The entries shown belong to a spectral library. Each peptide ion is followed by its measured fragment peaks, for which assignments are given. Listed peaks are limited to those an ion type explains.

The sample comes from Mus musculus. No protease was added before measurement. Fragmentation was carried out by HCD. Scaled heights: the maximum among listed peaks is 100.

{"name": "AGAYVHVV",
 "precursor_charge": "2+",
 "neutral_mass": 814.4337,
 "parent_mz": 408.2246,
 "m_z": [101.072, 110.072, 118.087, 129.066, 136.076, 200.103, 217.155, 292.129, 308.677, 336.203, 354.214, 400.198, 453.282, 471.236, 499.267, 616.346, 687.383, 744.405],
 "ab": [14, 51, 6, 100, 73, 25, 8, 11, 13, 29, 70, 52, 34, 24, 21, 24, 10, 20],
 "ion": ["a2", "immonium H", "y1", "b2", "immonium Y", "b3", "y2", "internal GAY", "y5^2+", "y3-18", "y3", "internal YVH", "y4", "internal AYVH", "internal YVHV", "y5", "y6", "y7"]}
Confidence: 99%

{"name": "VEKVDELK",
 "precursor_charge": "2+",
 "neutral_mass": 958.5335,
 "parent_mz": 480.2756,
 "m_z": [102.055, 129.102, 130.086, 147.113, 201.123, 229.118, 240.134, 245.077, 258.145, 260.197, 344.145, 357.213, 357.705, 366.219, 371.229, 389.240, 421.735, 430.740, 456.282, 472.240, 504.266, 571.309, 585.324, 603.335, 700.351, 731.430, 813.435, 842.461, 860.472],
 "ab": [14, 100, 21, 42, 85, 44, 19, 5, 4, 45, 9, 5, 12, 37, 9, 10, 36, 24, 9, 9, 23, 6, 10, 47, 9, 83, 6, 5, 36],
 "ion": ["immonium E", "y1-18", "y1-17", "y1", "a2", "b2", "internal EK-18", "internal DE", "internal EK", "y2", "internal VDE", "b3", "y6-17^2+", "y6^2+", "y3-18", "y3", "y7-18^2+", "y7^2+", "b4", "internal EKVD", "y4", "b5", "y5-18", "y5", "b6", "y6", "b7", "y7-18", "y7"]}
Confidence: 99%

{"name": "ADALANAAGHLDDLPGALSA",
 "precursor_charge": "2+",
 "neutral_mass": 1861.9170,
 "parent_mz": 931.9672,
 "m_z": [110.072, 177.087, 187.072, 226.119, 258.109, 272.161, 290.172, 339.203, 343.198, 371.193, 426.236, 442.230, 497.273, 515.284, 618.287, 628.368, 674.828, 751.866, 787.385, 892.429, 1005.513, 1120.540, 1235.568, 1320.657, 1330.643, 1331.632, 1348.653, 1573.765],
 "ab": [5, 23, 7, 100, 29, 9, 10, 44, 9, 10, 20, 7, 11, 100, 11, 5, 5, 10, 12, 7, 6, 6, 31, 8, 5, 6, 60, 7],
 "ion": ["immonium H", "y2", "b2", "internal PGA", "b3", "y3-18", "y3", "internal LPGA", "y4-18", "b4", "internal PGALS", "b5", "y6-18", "y6", "b13^2+", "y7", "b14^2+", "b16^2+", "b17^2+", "b10", "b11", "b12", "b13", "a14", "b14-18", "b14-17", "b14", "b17"]}
Confidence: 99%